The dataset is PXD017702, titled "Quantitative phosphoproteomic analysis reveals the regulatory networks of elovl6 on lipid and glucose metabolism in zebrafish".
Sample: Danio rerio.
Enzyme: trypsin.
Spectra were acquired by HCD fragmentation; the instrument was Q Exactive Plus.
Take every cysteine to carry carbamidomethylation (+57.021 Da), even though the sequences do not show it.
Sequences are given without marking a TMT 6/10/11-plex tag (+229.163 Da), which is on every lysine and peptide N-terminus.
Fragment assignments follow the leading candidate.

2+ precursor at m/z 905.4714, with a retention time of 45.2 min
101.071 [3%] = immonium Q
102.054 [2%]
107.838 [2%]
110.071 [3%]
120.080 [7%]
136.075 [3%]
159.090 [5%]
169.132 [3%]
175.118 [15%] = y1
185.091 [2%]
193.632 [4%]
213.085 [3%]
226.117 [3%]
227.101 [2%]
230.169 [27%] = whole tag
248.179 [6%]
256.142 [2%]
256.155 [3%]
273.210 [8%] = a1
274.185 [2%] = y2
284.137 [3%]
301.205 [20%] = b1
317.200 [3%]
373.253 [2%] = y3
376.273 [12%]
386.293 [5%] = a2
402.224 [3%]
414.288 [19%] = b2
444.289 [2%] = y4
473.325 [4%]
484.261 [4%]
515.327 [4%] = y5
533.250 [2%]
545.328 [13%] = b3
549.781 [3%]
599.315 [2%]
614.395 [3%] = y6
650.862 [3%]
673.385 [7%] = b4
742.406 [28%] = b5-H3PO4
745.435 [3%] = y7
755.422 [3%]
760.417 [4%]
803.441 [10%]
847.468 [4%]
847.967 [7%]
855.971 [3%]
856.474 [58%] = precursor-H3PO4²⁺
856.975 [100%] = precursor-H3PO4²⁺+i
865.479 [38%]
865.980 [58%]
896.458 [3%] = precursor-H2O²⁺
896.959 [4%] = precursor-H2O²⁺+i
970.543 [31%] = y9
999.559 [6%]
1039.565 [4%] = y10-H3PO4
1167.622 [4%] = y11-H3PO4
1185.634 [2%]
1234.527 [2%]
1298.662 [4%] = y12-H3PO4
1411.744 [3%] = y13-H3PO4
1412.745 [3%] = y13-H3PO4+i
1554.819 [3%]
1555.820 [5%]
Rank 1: ALMQS[+79.9663]PQMVAAVVR
Match confidence: 99%
Could also be: none
Modifications: phosphorylation on S5
Theoretical neutral mass: 1808.9245 Da
Error: +2.1 ppm
Matched intensity: 61%
Source protein: Junction plakoglobin a (jupa, Q9PVF7)
Residues: 167-180